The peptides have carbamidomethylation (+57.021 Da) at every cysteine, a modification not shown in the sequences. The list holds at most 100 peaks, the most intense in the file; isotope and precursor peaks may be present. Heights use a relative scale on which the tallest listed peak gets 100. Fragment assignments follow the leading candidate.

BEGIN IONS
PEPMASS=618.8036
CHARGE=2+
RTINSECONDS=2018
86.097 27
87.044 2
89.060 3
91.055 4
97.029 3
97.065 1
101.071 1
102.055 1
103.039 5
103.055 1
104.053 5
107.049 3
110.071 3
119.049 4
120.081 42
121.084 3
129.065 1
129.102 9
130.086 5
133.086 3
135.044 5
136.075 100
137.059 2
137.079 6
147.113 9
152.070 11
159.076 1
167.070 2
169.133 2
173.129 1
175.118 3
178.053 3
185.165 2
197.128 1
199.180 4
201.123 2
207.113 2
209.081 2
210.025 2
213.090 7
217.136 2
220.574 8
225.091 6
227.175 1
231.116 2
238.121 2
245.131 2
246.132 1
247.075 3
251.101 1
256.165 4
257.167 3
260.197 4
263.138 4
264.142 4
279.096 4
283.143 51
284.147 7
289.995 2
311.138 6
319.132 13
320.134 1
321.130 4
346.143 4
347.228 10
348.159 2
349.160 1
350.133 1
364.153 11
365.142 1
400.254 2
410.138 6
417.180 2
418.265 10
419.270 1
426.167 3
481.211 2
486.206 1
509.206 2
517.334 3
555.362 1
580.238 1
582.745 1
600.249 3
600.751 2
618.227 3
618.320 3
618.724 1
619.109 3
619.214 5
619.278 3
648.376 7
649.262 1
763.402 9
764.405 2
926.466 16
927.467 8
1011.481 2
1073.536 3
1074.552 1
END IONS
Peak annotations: 147.113 y1 +K, 260.197 y2 +L, 347.228 y3 +S, 418.265 y4 +A, 517.334 y5 +V, 648.376 y6 +M, 763.402 y7 +D, 926.466 y8 +Y, 1073.536 y9 +F, 311.138 b2 +YF, 129.102 y1-H2O, 130.086 y1-NH3, 400.254 y4-H2O, 283.143 a2, 159.076 AS internal, 173.129 SL-CO internal, 201.123 SL internal, 231.116 MV internal, 247.075 DM internal, 251.101 YD-CO internal, 279.096 YD internal, 346.143 DMV internal, 410.138 YDM internal, 417.180 DMVA internal, 426.167 FYD internal, 509.206 YDMV internal, 86.097 imm L/I, 104.053 imm M, 120.081 imm F, 136.075 imm Y, 121.084 imm F isotope, 137.079 imm Y isotope, 284.147 a2 isotope, 419.270 y4 isotope, 764.405 y7 isotope, 927.467 y8 isotope
Interpretation: YFYDMVASLK
Posterior probability: 99%
Modifications: none
Formula: C59H85N11O16S
Calculated monoisotopic mass: 1235.5896 Da
Share of listed intensity explained: 66%
Protein: T-complex protein 1 subunit epsilon (PF3D7_0320300, O97282)
Observed mass: 1235.593 Da
Order not shown by the fragments: none

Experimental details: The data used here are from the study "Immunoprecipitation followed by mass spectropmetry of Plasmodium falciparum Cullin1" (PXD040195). The origin of the sample is Plasmodium falciparum 3D7. Conditions of this sample: material: parasite lysate (asexual erythrocytic stages); genotype: GFP-expressing control; treatment: GFP-Trap immunoprecipitation; time: asynchronous culture; medium: RPMI 1640-albumax with human erythrocytes; extract: GFP-Trap eluate, in-gel tryptic digest. The digestion used trypsin. The instrument in this experiment was Q Exactive HF; ions were fragmented by HCD.